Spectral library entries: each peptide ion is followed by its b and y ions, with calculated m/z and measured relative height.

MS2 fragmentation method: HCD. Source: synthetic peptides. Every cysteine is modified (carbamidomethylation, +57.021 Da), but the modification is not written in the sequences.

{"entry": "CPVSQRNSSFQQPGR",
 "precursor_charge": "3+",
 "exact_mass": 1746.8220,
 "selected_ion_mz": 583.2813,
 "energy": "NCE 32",
 "mass_to_charge": [165.100, 175.119, 232.140, 258.091, 329.193, 357.159, 364.679, 366.693, 421.701, 444.191, 457.252, 465.217, 508.733, 585.310, 588.797, 646.296, 652.826, 696.342, 710.325, 728.351, 732.379, 745.877, 794.403, 819.411, 842.394, 906.443, 1016.458, 1020.486, 1163.526, 1291.585],
 "i": [21, 58, 9, 56, 224, 205, 7, 16, 10, 6, 130, 23, 22, 175, 51, 22, 133, 999, 6, 7, 121, 826, 467, 57, 6, 37, 23, 33, 18, 7],
 "ion": ["y3++", "y1+", "y2+", "b2+", "y3+", "b3+", "b6++", "y6++", "b7++", "b4+", "y4+", "b8++", "b9++", "y5+", "y10++", "b11++", "y11++", "y12++", "b12++", "b6+", "y6+", "y13++", "y14++", "y7+", "b7+", "y8+", "b9+", "y9+", "b10+", "b11+"]}

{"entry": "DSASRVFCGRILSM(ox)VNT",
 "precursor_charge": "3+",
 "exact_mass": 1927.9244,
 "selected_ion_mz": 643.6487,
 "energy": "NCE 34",
 "mass_to_charge": [120.066, 203.066, 234.108, 517.237, 568.767, 616.305, 625.309, 681.851, 725.367, 793.412, 798.885, 848.419, 905.440],
 "i": [443, 175, 224, 53, 169, 219, 78, 273, 528, 42, 999, 352, 164],
 "ion": ["y1+", "b2+", "y2+", "b5+", "b10++", "b6+", "b11++", "b12++", "b13++", "y7+", "b14++", "b15++", "b16++"]}

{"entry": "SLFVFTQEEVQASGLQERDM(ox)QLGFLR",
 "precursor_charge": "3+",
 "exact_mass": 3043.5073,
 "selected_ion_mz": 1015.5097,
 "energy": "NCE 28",
 "mass_to_charge": [175.119, 201.123, 348.192, 447.260, 594.329, 640.824, 695.376, 704.854, 761.396, 789.906, 833.422, 868.941, 880.471, 932.970, 952.477, 982.505, 1047.026, 1111.547, 1175.576, 1226.100, 1299.635, 1349.169, 1422.703],
 "i": [65, 401, 999, 340, 65, 26, 36, 37, 34, 100, 201, 241, 65, 284, 43, 321, 341, 492, 342, 640, 893, 219, 90],
 "ion": ["y1+", "b2+", "b3+", "b4+", "b5+", "y10++", "b6+", "y11++", "y12++", "y13++", "y14++", "y15++", "y7+", "y16++", "b8+", "y17++", "y18++", "y19++", "y20++", "y21++", "y22++", "y23++", "y24++"]}

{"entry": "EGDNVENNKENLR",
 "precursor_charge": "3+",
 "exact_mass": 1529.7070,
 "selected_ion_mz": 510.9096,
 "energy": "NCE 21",
 "mass_to_charge": [175.119, 187.071, 201.627, 266.148, 288.203, 302.098, 330.195, 387.217, 402.246, 416.141, 444.238, 508.760, 515.210, 531.289, 558.294, 615.315, 644.252, 659.383, 672.829, 701.339, 773.426],
 "i": [6, 6, 2, 1, 8, 3, 23, 59, 31, 3, 229, 999, 4, 54, 251, 56, 1, 3, 42, 31, 1],
 "ion": ["y1+", "b2+", "y3++", "y4++", "y2+", "b3+", "y5++", "y6++", "y3+", "b4+", "y7++", "y8++", "b5+", "y4+", "y9++", "y10++", "b6+", "y5+", "y11++", "y12++", "y6+"]}

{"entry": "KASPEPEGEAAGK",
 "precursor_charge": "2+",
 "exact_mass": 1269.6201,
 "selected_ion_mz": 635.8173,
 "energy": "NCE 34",
 "mass_to_charge": [147.113, 200.139, 204.134, 275.171, 287.171, 346.208, 379.688, 492.735, 498.735, 513.267, 532.273, 536.251, 661.315, 739.362, 758.368, 887.411, 925.426, 984.463, 996.463, 1067.500, 1071.495, 1124.522, 1142.532],
 "i": [185, 188, 316, 229, 236, 150, 81, 80, 25, 165, 184, 102, 34, 30, 999, 108, 119, 631, 111, 77, 343, 39, 245],
 "ion": ["y1+", "b2+", "y2+", "y3+", "b3+", "y4+", "y8++", "y10++", "b10++", "b5+", "y6+", "y11++", "y7+", "b7+", "y8+", "y9+", "b9+", "y10+", "b10+", "b11+", "y11+", "b12+", "y12+"]}

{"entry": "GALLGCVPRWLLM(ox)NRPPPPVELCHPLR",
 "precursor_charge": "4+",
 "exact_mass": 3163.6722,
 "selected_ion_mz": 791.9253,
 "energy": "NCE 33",
 "mass_to_charge": [129.066, 175.119, 242.150, 261.661, 288.203, 355.234, 385.256, 398.218, 522.315, 585.317, 609.327, 657.853, 671.354, 682.345, 706.379, 742.399, 795.429, 799.421, 832.116, 841.451, 877.471, 918.482, 924.472, 937.489, 971.511, 974.524, 975.184, 997.527, 1023.540, 1120.593, 1121.093, 1121.111, 1185.632, 1217.646, 1314.699, 1411.751],
 "i": [94, 733, 999, 115, 99, 143, 684, 100, 436, 80, 146, 101, 106, 583, 140, 77, 415, 65, 74, 104, 259, 201, 464, 643, 140, 115, 400, 84, 192, 289, 90, 90, 246, 157, 97, 227],
 "ion": ["b2+", "y1+", "b3+", "y4++", "y2+", "b4+", "y3+", "y6++", "y4+", "b15+++", "y10++", "y11++", "b7+", "y5+", "y12++", "b13++", "y6+", "b14++", "y20+++", "y14++", "b15++", "y22+++", "y7+", "y23+++", "y16++", "b17++", "y24+++", "b26+++", "y8+", "y9+", "y18++", "b20++", "b21++", "y10+", "y11+", "y12+"]}

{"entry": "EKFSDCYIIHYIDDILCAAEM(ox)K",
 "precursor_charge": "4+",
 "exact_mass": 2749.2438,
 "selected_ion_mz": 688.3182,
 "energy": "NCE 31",
 "mass_to_charge": [147.113, 247.618, 258.145, 283.136, 294.148, 363.151, 405.213, 419.694, 423.191, 465.687, 492.245, 494.228, 522.229, 565.265, 600.603, 607.272, 638.298, 647.300, 647.805, 715.334, 725.296, 728.832, 729.336, 729.336, 767.303, 785.374, 838.380, 842.887, 900.401, 930.366, 956.943, 1013.485, 1043.450, 1093.500, 1156.534, 1293.593, 1294.602],
 "i": [45, 10, 54, 43, 220, 436, 30, 221, 126, 9, 11, 430, 5, 644, 5, 61, 25, 56, 38, 8, 943, 81, 68, 68, 15, 65, 186, 56, 999, 24, 420, 88, 18, 8, 28, 20, 13],
 "ion": ["y1+", "y4++", "b2+", "y5++", "y2+", "y6++", "b3+", "y7++", "y3+", "b7++", "b4+", "y4+", "b8++", "y5+", "b14+++", "b5+", "b15+++", "b10++", "y11++", "y17+++", "y6+", "b11++", "b17+++", "y12++", "b6+", "b12++", "y7+", "b13++", "b14++", "b7+", "b15++", "b16++", "b8+", "b17++", "b9+", "b10+", "y11+"]}